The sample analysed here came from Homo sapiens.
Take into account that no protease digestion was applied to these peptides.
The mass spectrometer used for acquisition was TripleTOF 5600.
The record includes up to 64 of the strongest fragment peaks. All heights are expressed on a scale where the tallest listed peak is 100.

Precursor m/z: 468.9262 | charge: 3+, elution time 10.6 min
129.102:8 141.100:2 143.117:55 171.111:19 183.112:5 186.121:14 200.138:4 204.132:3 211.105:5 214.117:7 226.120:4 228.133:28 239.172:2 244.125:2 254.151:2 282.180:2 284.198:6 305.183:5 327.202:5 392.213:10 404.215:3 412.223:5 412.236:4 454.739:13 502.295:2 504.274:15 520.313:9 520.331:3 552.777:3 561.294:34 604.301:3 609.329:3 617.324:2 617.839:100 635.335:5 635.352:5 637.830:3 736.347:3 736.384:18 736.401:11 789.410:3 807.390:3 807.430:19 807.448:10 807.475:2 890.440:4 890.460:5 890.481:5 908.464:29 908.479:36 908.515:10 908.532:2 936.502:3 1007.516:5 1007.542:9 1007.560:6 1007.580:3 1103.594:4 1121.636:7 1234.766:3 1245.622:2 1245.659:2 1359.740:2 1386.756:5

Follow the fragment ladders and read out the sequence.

The precursor has m/z 468.9262 and charge 3+, which gives a neutral mass of 1403.757 Da.

y series, read from the C-terminus, beginning at water plus a proton (19.018):
y2 204.132: +185.114 = a gap consistent with G + K
y3 305.183: +101.051 = T
y4 392.213: +87.030 = S
y5 520.313: +128.100 = K
y6 635.335: +115.022 = D
y7 736.384: +101.049 = T
y8 807.430: +71.046 = A
y9 908.464: +101.034 = T
y10 1007.542: +99.078 = V
Intact peptide (MH+) less the final y ion: 397.22 = an open gap

Reading from the N-terminal end, the b series starts at a proton (1.007):
b2 171.111: +170.104 = a gap consistent with A + V, or G + L/I
b3 284.198: +113.087 = L/I

The complement of y 1007.542 lies 114.03 from b 284.198: N

The steps fix [170.104]LNVTATDKST[185.114], where a mass stands for residues that they leave open. Leu and Ile weigh the same, so both are written L.

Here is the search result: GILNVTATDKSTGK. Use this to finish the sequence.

170.104 Da is GI, whose residues add up to 170.106.
185.114 Da is GK, whose residues add up to 185.116.
Its calculated mass is 1403.762 Da, and the precursor gives 1403.757.

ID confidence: 0.99
Peak labels:
204.132	y2 +GK
305.183	y3 +T
392.213	y4 +S
520.313	y5 +K
635.335	y6 +D
736.384	y7 +T
807.430	y8 +A
404.215	y8^2
908.464	y9 +T
454.739	y9^2
1007.542	y10 +V
504.274	y10^2
561.294	y11^2 +N
617.839	y12^2 +L
412.223	y12^3
171.111	b2 +GI
284.198	b3 +L
129.102	y1-H2O
186.121	y2-H2O
502.295	y5-H2O
617.324	y6-H2O
789.410	y8-H2O
890.460	y9-H2O
552.777	y11-NH3^2
609.329	y12-NH3^2
143.117	a2
200.138	int LN-CO
214.117	int NV
228.133	int LN
244.125	int DK
327.202	int LNV